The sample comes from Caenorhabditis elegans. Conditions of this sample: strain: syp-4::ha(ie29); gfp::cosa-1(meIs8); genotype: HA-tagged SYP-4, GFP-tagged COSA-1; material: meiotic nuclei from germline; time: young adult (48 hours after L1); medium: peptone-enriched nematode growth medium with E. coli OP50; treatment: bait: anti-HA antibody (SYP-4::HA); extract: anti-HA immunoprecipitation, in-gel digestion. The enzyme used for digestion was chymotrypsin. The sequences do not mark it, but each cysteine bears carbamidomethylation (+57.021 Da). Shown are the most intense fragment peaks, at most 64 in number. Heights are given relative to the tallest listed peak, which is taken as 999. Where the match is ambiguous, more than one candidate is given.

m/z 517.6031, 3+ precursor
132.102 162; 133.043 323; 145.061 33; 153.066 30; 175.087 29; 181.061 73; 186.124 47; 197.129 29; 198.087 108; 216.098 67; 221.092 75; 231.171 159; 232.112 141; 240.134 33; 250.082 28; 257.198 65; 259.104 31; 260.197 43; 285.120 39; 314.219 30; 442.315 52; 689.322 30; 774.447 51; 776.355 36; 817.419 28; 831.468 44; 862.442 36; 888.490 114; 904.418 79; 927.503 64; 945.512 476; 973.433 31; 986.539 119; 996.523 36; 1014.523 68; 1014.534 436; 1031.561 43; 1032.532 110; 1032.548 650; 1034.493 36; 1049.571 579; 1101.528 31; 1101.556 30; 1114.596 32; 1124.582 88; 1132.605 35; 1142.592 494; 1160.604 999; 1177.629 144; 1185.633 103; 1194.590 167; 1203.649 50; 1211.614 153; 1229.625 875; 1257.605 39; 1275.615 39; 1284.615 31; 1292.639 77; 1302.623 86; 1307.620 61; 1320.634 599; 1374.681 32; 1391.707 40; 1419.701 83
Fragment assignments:
132.102	y1 +L
231.171	y2 +V
257.198	b2 +KK
314.219	b3 +G
442.315	b4 +K
774.447	b8
831.468	b9 +G
888.490	b10 +G
945.512	b11 +G
1032.548	b12 +S
1160.604	b13 +Q
1320.634	b14 +C
1419.701	b15 +V
927.503	b11-18
1014.534	b12-18
1142.592	b13-18
1302.623	b14-18
1132.605	a13
1292.639	a14
1391.707	a15
145.061	internal SG
186.124	internal KG
198.087	internal SQ-18
216.098	internal SQ
259.104	internal GSGG
133.043	immonium C(cam)
Rank 1: KKGKTSGSGGGSQCVL (99%)
Molecular formula: C62H111N21O23S
Error: -0.5 ppm
Intensity explained: 59%
From protein: Small-subunit processome Utp12 domain-containing protein (CELE_T10B5.3, O76407)
Location: 71-86
Species: Caenorhabditis elegans
Neutral mass: 1549.787 Da